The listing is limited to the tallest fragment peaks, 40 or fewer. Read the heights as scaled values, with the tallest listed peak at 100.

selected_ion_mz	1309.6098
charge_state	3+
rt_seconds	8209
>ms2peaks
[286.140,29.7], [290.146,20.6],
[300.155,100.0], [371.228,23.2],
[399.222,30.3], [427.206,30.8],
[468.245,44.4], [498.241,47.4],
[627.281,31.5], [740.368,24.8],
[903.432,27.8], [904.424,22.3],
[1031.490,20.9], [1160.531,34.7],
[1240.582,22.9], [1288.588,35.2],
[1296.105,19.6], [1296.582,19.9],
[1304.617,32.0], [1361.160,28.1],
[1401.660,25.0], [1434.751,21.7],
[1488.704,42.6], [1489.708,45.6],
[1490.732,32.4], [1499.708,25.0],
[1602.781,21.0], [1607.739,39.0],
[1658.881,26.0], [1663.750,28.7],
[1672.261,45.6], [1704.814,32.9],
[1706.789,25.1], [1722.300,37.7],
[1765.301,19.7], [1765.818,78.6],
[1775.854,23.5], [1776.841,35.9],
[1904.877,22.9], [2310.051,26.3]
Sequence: LGEVSVESENYIQAVEEFQACLSLQEQYLEAHDR (confidence 0.90)
PTMs: none
Molecular formula: C170H260N44O61S
Calculated monoisotopic mass: 3925.8316 Da
Precursor mass error: -6.1 ppm
Explained intensity: 45%
Cleavages seen: 12 of 33
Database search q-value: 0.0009
Protein: Nuclear autoantigenic sperm protein (Nasp, A0A8C2QDE0)
Protein positions: 530-563
Protein's organism: Cricetulus griseus
Measured neutral mass: 3925.808 Da
Peak labels: 290.146 = y2, 427.206 = y3, 498.241 = y4, 627.281 = y5, 740.368 = y6, 903.432 = y7, 1031.490 = y8, 1160.531 = y9, 1288.588 = y10, 1488.704 = y12, 300.155 = b3, 399.222 = b4, 468.245 = b5-H2O, 371.228 = a4, 286.140 = int. GEV, 1489.708 = y12 iso1

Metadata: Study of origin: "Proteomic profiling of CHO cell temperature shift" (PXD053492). The sample is from Cricetulus griseus. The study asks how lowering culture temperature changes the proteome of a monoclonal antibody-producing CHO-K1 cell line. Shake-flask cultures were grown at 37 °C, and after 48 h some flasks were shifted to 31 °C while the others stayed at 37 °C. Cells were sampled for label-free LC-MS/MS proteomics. Sample details: strain: CHO-K1 (monoclonal antibody producing); material: cells; medium: SFM-II; treatment: 37 °C (no shift). The enzyme used for digestion was trypsin. The measurements used Orbitrap Eclipse as the mass spectrometer and HCD for fragmentation.